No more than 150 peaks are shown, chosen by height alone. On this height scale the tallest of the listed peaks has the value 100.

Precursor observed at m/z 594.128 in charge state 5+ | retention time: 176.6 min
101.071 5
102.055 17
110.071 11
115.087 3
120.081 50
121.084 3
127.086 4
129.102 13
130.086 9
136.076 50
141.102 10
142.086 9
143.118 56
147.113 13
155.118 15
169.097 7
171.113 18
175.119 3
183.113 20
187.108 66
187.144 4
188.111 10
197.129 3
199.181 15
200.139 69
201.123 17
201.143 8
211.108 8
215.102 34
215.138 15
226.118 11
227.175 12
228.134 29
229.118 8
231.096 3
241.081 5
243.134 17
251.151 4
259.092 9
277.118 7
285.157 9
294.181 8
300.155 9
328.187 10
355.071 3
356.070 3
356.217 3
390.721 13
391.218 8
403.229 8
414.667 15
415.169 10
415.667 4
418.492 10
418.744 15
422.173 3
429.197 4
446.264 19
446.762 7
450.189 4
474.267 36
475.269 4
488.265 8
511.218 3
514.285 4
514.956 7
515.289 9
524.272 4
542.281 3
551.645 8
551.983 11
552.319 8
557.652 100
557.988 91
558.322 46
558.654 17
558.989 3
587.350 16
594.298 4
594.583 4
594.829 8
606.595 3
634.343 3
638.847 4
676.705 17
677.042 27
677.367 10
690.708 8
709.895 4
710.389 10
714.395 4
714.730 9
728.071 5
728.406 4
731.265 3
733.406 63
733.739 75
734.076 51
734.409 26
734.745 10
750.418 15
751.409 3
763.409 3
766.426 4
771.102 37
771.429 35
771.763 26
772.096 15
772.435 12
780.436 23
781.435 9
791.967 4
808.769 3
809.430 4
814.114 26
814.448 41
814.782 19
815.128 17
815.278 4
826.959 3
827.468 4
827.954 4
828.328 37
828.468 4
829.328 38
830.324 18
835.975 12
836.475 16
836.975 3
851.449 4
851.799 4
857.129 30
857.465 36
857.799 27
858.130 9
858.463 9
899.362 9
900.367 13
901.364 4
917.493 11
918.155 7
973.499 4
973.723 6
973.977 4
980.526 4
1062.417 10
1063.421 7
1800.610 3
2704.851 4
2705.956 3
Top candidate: NLGLEELGIELDPRGRIPVN(deam)TRFQTK
Conf.: 90%
Formula: C130H216N38O41
Intensity explained: 49%
Protein match: Dihydrolipoyl dehydrogenase, mitochondrial (DLD, P09622)
Fragment ions: 557.652 = y14+++, 557.988 = y14+++ iso1, 733.739 = y19+++ iso1, 200.139 = a2, 733.406 = y19+++, 734.076 = y19+++ iso2, 120.081 = imm F, 558.322 = y14+++ iso2, 814.448 = y21+++ iso1, 771.102 = y20+++, 857.465 = y22+++ iso1, 857.129 = y22+++, 228.134 = b2, 677.042 = y17+++ iso1, 857.799 = y22+++ iso2, 814.114 = y21+++, 734.409 = y19+++ iso3, 780.436 = y6, 814.782 = y21+++ iso2, 102.055 = imm E, 558.654 = y14+++ iso3, 676.705 = y17+++, 836.475 = y14++ iso1, 147.113 = y1, 129.102 = y1-H2O, 390.721 = y6++, 835.975 = y14++, 300.155 = int. GLE, 858.130 = y22+++ iso3, 285.157 = b3, 130.086 = y1-NH3, 781.435 = y6 iso1, 714.730 = y18+++ iso1, 211.108 = b2-NH3, 201.143 = a2 iso1, 101.071 = imm Q, 714.395 = y18+++, 827.468 = y14-NH3++, 429.197 = int. GLEE, 763.409 = b21+++, 356.217 = int. IEL, 836.975 = y14++ iso2, 121.084 = imm F iso1

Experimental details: Taxon: Homo sapiens. Sample details: method: Q Exactive, LC-MS/MS. Digested with trypsin. The method of fragmentation was HCD.